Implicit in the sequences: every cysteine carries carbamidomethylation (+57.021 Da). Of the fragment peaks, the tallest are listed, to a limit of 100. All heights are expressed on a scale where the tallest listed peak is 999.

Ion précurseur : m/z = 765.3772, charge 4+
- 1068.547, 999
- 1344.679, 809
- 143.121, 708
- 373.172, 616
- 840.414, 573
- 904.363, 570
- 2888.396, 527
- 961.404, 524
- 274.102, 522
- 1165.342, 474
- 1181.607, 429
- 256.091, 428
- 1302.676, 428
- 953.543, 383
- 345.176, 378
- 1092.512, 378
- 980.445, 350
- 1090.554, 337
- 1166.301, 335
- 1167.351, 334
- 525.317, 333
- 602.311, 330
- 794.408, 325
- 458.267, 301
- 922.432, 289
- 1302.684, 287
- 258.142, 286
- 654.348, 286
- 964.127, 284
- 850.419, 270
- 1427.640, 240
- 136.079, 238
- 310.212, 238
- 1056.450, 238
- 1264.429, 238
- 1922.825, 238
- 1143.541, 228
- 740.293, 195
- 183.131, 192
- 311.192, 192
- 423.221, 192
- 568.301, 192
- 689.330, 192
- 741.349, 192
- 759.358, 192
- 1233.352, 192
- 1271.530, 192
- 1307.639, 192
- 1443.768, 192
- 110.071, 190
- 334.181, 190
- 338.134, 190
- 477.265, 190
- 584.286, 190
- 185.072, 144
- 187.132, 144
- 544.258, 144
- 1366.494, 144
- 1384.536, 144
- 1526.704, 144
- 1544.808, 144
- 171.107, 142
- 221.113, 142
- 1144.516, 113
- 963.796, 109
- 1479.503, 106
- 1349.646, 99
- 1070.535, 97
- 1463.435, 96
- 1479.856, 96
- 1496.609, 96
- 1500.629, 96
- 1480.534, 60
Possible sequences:
  GLSSYLHTYQYSNTVYLDLWEHLQK, probability 0.99
PTMs: none
Chemical formula: C142H204N34O42
Precursor mass error: -2.5 ppm
Backbone bonds with an ion: 12 of 24
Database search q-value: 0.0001
Annotated peaks:
imm H	110.071
a2	143.121
b2	171.107
b3	258.142
int. SSY	338.134
b4	345.176
y7++	477.265
y4	525.317
y5	654.348
y6	840.414
y7	953.543
y8	1068.547
y9	1181.607
y10	1344.679
y11	1443.768
y12	1544.808
y23	2888.396

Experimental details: Enzyme: trypsin.